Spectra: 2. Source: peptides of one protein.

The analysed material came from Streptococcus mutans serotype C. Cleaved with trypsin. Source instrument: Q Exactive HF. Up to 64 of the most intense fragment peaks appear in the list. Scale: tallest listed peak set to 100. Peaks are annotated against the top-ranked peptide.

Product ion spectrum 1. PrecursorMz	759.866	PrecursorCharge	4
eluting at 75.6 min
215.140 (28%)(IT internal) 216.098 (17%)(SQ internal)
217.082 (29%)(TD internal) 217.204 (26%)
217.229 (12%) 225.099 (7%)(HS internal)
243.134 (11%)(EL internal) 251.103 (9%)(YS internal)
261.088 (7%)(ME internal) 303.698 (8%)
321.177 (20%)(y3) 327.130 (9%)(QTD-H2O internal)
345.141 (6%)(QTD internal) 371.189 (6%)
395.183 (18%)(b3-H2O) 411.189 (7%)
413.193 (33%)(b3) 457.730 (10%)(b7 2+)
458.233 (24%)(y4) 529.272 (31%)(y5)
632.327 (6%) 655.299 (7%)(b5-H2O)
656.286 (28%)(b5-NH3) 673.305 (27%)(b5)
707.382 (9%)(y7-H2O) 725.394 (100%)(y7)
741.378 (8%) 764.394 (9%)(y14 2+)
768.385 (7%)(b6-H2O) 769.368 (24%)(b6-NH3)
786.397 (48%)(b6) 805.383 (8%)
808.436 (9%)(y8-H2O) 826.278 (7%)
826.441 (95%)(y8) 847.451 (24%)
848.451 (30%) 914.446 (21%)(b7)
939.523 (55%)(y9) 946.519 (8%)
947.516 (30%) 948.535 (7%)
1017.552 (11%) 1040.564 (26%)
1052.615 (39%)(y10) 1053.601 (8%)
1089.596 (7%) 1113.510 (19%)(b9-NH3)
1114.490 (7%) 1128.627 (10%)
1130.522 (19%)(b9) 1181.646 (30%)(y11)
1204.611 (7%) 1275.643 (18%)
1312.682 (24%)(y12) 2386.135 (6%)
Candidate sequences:
1) QFHPYIQTDYSESQMELITPVAHSSK (very strong)

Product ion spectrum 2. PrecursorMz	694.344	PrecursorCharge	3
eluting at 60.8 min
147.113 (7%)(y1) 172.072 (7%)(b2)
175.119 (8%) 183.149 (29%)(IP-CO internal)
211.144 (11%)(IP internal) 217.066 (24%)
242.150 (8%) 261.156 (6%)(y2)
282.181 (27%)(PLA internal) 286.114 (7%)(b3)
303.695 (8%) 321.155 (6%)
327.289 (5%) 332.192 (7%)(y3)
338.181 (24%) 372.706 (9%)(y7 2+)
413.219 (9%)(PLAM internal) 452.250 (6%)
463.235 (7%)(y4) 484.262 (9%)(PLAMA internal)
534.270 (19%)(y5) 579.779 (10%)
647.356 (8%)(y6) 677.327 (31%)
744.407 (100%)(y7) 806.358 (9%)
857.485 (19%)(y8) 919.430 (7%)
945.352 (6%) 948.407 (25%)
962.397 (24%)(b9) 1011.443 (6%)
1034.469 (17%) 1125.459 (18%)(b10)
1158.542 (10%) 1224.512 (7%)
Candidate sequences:
1) NGNMTSKDNYVIPLAMANK (very strong)

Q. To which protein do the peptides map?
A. Glutathione biosynthesis bifunctional protein GshAB (gshAB, Q8DW15).

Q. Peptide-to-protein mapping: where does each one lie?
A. QFHPYIQTDYSESQMELITPVAHSSK (50-75), NGNMTSKDNYVIPLAMANK (467-485).

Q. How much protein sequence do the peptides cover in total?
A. Coverage by residue: 45 of 754 (6%).